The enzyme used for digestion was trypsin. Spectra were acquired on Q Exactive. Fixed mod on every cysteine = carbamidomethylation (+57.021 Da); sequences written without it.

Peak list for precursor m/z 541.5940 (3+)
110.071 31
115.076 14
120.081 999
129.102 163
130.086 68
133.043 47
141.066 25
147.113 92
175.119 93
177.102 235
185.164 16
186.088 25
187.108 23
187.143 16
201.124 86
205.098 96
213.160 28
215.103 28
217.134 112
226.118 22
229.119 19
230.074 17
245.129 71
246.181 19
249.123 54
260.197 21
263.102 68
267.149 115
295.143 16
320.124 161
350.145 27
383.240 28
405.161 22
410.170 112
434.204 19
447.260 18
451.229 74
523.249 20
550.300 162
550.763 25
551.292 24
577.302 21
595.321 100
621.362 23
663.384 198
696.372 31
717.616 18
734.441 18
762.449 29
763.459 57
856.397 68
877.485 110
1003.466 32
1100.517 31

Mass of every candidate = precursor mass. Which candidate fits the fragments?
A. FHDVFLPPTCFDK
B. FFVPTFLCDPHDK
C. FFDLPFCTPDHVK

C - FFDLPFCTPDHVK. How many b and y ions match? 1 for A, 2 for B and 12 for C.

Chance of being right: 0.99
What each peak is: 147.113 = y1+, 246.181 = y2+, 383.240 = y3+, 595.321 = y5+, 696.372 = y6+, 856.397 = y7+, 1003.466 = y8+, 1100.517 = y9+, 550.763 = y9++, 295.143 = b2+, 410.170 = b3+, 523.249 = b4+, 129.102 = y1-H2O+, 130.086 = y1-NH3+, 267.149 = a2+, 201.124 = internal-DL-CO, 217.134 = internal-PF-CO, 229.119 = internal-DL, 245.129 = internal-PF, 263.102 = internal-FD, 350.145 = internal-PDH, 405.161 = internal-PFC, 110.071 = imm. H, 120.081 = imm. F, 133.043 = imm. C(cam)